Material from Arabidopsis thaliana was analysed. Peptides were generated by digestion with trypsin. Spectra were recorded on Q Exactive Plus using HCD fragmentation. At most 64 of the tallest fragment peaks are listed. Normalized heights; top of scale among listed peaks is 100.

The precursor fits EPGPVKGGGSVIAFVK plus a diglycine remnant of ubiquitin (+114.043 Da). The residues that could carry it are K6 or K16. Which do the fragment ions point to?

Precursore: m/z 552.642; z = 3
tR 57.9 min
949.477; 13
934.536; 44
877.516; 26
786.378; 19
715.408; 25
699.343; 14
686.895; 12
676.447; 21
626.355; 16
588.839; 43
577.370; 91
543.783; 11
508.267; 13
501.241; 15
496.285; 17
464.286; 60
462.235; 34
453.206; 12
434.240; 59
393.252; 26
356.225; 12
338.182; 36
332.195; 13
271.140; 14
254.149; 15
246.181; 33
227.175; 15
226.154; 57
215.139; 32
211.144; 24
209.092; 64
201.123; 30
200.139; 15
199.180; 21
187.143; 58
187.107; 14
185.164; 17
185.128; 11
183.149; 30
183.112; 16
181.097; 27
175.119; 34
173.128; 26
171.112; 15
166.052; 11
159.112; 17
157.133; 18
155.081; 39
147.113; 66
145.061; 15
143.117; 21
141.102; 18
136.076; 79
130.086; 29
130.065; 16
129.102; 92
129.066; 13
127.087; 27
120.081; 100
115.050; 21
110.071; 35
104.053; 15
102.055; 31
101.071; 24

Supporting ion data: y1 at 147.113, y4 at 464.286 and y5 at 577.370. Fit: K6, not K16. The modification is on K6: EPGPVK[+114.0429]GGGSVIAFVK.

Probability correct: 99%
Fragment assignments: 102.06 (a1), 120.08 (immonium F), 129.10 (y1-18), 130.09 (y1-17), 147.11 (y1), 209.09 (b2-18), 246.18 (y2), 254.15 (internal-GPV), 332.20 (internal-IAF), 393.25 (y3), 462.24 (b5-18), 464.29 (y4), 496.29 (internal-GPVK[+114.0429]), 577.37 (y5), 588.84 (y11^2), 686.90 (y13^2), 715.41 (y14^2), 877.52 (y9), 934.54 (y10)